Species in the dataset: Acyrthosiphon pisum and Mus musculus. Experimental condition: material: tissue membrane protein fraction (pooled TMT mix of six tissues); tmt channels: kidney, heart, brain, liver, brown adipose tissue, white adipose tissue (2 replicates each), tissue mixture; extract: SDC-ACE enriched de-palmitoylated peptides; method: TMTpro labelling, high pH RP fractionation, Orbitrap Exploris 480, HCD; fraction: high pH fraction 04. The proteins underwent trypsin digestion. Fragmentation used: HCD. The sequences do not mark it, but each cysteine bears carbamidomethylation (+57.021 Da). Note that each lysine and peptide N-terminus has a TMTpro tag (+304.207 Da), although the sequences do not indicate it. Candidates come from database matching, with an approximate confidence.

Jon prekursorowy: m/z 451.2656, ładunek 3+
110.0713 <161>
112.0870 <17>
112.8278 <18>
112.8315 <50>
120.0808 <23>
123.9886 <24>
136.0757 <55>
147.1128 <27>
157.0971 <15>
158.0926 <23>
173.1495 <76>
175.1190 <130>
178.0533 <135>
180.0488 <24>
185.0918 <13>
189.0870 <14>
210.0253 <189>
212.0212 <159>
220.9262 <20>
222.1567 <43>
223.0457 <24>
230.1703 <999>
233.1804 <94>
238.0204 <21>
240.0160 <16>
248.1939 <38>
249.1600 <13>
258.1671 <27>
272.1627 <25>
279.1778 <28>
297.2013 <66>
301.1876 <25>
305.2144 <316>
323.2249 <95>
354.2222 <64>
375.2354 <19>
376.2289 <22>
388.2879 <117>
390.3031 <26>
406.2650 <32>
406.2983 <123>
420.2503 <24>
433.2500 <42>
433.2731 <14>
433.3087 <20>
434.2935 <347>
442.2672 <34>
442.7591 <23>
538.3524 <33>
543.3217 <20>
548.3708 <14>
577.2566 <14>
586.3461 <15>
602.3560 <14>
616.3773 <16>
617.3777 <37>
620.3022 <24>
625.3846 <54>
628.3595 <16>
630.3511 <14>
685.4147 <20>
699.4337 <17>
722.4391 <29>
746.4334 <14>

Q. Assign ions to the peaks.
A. 538.3524 y2; 625.3846 y3; 722.4391 y4; 406.2650 b1; 543.3217 b2; 272.1627 b2++; 630.3511 b3; 433.3087 y1-H2O; 434.2935 y1-NH3; 602.3560 a3; 110.0713 Imm-H; 305.2144 tag ion

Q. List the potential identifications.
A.
  THSPSSK (90%)

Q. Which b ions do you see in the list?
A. b1, b2 and b3.

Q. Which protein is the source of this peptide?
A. Receptor-type tyrosine-protein phosphatase F (Ptprf, A2A8L5, Mus musculus), residues 1280 to 1286.

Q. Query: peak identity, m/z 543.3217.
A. The peak at m/z 543.3217 comes from b2, that is, the first 2 residues (TH), charge 1+.